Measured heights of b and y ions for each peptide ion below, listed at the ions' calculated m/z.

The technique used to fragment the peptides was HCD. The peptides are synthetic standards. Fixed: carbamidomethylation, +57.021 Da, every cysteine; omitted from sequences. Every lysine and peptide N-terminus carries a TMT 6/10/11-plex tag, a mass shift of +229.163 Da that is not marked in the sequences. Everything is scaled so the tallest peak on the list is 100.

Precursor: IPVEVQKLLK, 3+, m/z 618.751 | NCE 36
343.254   59.0 (b1)
376.276   10.0 (y1)
480.355   3.0 (y4^2)
489.360   7.0 (y2)
539.375   1.0 (b3)
544.384   5.0 (y5^2)
593.918   10.0 (y6^2)
602.444   6.0 (y3)
626.905   4.0 (b7^2)
658.439   7.0 (y7^2)
668.418   4.0 (b4)
683.447   4.0 (b8^2)
707.974   3.0 (y8^2)
739.989   3.0 (b9^2)
756.500   100.0 (y9^2)
767.486   1.0 (b5)
959.702   2.0 (y4)
1087.760   1.0 (y5)

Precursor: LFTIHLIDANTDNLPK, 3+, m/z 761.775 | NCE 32
237.168   2.0 (y2^2)
343.254   2.0 (b1)
376.276   8.0 (y1)
421.260   81.0 (b5^2)
473.328   100.0 (y2)
477.802   44.0 (b6^2)
490.323   2.0 (b2)
534.344   11.0 (b7^2)
586.413   9.0 (y3)
591.370   10.0 (b3)
591.858   43.0 (b8^2)
627.376   14.0 (b9^2)
684.398   13.0 (b10^2)
700.456   13.0 (y4)
704.454   34.0 (b4)
734.922   4.0 (b11^2)
792.435   13.0 (b12^2)
815.482   10.0 (y5)
841.513   11.0 (b5)
849.457   14.0 (b13^2)
897.502   3.0 (y14^2)
905.999   8.0 (b14^2)
916.530   8.0 (y6)
954.597   5.0 (b6)
1030.573   6.0 (y7)
1067.682   3.0 (b7)
1101.610   4.0 (y8)
1182.708   3.0 (b8)
1216.637   7.0 (y9)
1253.745   1.0 (b9)
1329.721   3.0 (y10)

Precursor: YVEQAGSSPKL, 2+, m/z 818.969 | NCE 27
393.234   67.0 (b1)
492.302   68.0 (b2)
586.413   89.0 (y3)
621.345   72.0 (b3)
673.445   29.0 (y4)
749.403   62.0 (b4)
753.422   93.0 (b10^2)
760.477   24.0 (y5)
817.498   81.0 (y6)
820.440   100.0 (b5)
888.535   58.0 (y7)
964.494   30.0 (b7)
1016.594   36.0 (y8)
1051.526   42.0 (b8)
1145.636   42.0 (y9)
1244.705   31.0 (y10)

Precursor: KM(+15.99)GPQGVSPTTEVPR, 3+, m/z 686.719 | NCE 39
175.119   41.6 (y1)
272.172   67.5 (y2)
294.218   27.3 (b1^2)
367.735   10.4 (b2^2)
371.240   92.2 (y3)
396.246   14.3 (b3^2)
400.219   19.5 (y7^2)
443.735   5.2 (y8^2)
444.772   5.2 (b4^2)
500.283   18.2 (y4)
508.802   33.8 (b5^2)
537.312   49.3 (b6^2)
586.847   40.3 (b7^2)
587.428   15.6 (b1)
601.330   26.0 (y5)
630.363   46.8 (b8^2)
702.378   20.8 (y6)
729.413   10.4 (b10^2)
779.937   5.2 (b11^2)
791.485   2.6 (b3)
799.431   100.0 (y7)
844.458   16.9 (b12^2)
886.463   89.6 (y8)
893.992   5.2 (b13^2)
942.519   6.5 (b14^2)
985.531   14.3 (y9)
1042.553   44.2 (y10)
1170.611   3.9 (y11)
1267.664   13.0 (y12)
1324.686   16.9 (y13)

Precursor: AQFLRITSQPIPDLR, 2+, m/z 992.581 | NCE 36
175.119   23.0 (y1)
288.203   100.0 (y2)
301.207   3.0 (b1)
429.266   4.0 (b2)
500.283   3.0 (y4)
576.334   2.0 (b3)
637.875   6.0 (b9^2)
686.401   8.0 (b10^2)
689.418   3.0 (b4)
710.420   4.0 (y6)
742.943   5.0 (b11^2)
778.451   1.0 (y13^2)
845.519   2.0 (b5)
848.983   4.0 (b13^2)
905.525   2.0 (b14^2)
1139.642   2.0 (y10)
1484.879   1.0 (b11)
1696.958   7.0 (b13)

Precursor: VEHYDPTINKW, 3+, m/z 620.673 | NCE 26
298.174   10.0 (b3^2)
379.705   4.0 (b4^2)
395.245   1.0 (y4^2)
437.219   100.0 (b5^2)
458.281   12.0 (b2)
485.745   5.0 (b6^2)
494.295   25.0 (y6^2)
536.269   14.0 (b7^2)
562.355   14.0 (y2)
592.811   4.0 (b8^2)
595.340   26.0 (b3)
649.833   4.0 (b9^2)
676.398   49.0 (y3)
758.403   10.0 (b4)
789.482   21.0 (y4)
873.430   47.0 (b5)
890.530   11.0 (y5)
987.582   42.0 (y6)
1071.531   2.0 (b7)
1102.609   6.0 (y7)

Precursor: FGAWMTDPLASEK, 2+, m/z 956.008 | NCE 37
376.276   33.0 (y1)
377.239   21.0 (b1)
434.260   24.0 (b2)
505.297   50.0 (b3)
592.350   29.0 (y3)
663.387   41.0 (y4)
691.377   35.0 (b4)
776.472   4.0 (y5)
822.417   20.0 (b5)
873.524   100.0 (y6)
923.465   10.0 (b6)
988.551   8.0 (y7)
1038.492   71.0 (b7)
1089.599   10.0 (y8)
1135.544   2.0 (b8)
1220.639   10.0 (y9)
1248.628   6.0 (b9)
1319.666   4.0 (b10)
1406.698   5.0 (b11)
1477.756   1.0 (y11)
1534.777   3.0 (y12)
1535.740   3.0 (b12)

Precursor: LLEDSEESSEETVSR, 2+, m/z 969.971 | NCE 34
175.119   34.0 (y1)
262.151   13.0 (y2)
343.254   100.0 (b1)
361.219   8.0 (y3)
456.338   49.0 (b2)
462.267   41.0 (y4)
585.381   41.0 (b3)
591.310   30.0 (y5)
700.408   97.0 (b4)
720.352   4.0 (y6)
787.440   12.0 (b5)
807.384   8.0 (y7)
894.416   32.0 (y8)
916.482   25.0 (b6)
1023.459   17.0 (y9)
1045.525   25.0 (b7)
1132.557   10.0 (b8)
1152.501   7.0 (y10)
1219.589   6.0 (b9)
1239.534   68.0 (y11)
1348.632   11.0 (b10)
1354.560   22.0 (y12)
1477.674   10.0 (b11)
1483.603   18.0 (y13)
1578.722   5.0 (b12)
1596.687   25.0 (y14)
1677.790   2.0 (b13)

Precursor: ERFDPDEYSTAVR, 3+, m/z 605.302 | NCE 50
175.119   77.0 (y1)
258.161   76.0 (b2^2)
274.187   7.0 (y2)
331.695   6.0 (b3^2)
345.224   10.0 (y3)
359.213   29.0 (b1)
389.208   100.0 (b4^2)
437.735   2.0 (b5^2)
446.272   9.0 (y4)
495.248   33.0 (b6^2)
515.314   7.0 (b2)
533.304   19.0 (y5)
559.769   11.0 (b7^2)
641.301   2.0 (b8^2)
650.296   1.0 (y11^2)
662.382   5.0 (b3)
696.367   10.0 (y6)
777.409   17.0 (b4)
825.410   13.0 (y7)
874.462   1.0 (b5)
940.437   3.0 (y8)
989.489   8.0 (b6)
1037.490   9.0 (y9)
1118.532   3.0 (b7)

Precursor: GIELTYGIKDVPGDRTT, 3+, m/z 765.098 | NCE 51
120.066   5.0 (y1)
221.113   5.0 (y2)
287.192   90.0 (b1)
377.214   36.0 (y3)
400.276   47.0 (b2)
529.318   100.0 (b3)
549.263   2.0 (y5)
642.402   31.0 (b4)
646.315   13.0 (y6)
743.450   18.0 (b5)
745.384   18.0 (y7)
774.956   3.0 (b10^2)
906.513   6.0 (b6)
963.535   13.0 (b7)
1076.619   2.0 (b8)

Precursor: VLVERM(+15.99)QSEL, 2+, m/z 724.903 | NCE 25
329.239   60.0 (b1)
348.177   4.0 (y3)
413.771   8.0 (b5^2)
442.323   26.0 (b2)
476.235   4.0 (y4)
487.289   12.0 (b6^2)
541.391   14.0 (b3)
551.318   15.0 (b7^2)
594.834   15.0 (b8^2)
623.271   5.0 (y5)
659.355   100.0 (b9^2)
670.434   26.0 (b4)
779.372   17.0 (y6)
826.535   4.0 (b5)
908.414   7.0 (y7)
1007.483   10.0 (y8)
1120.567   19.0 (y9)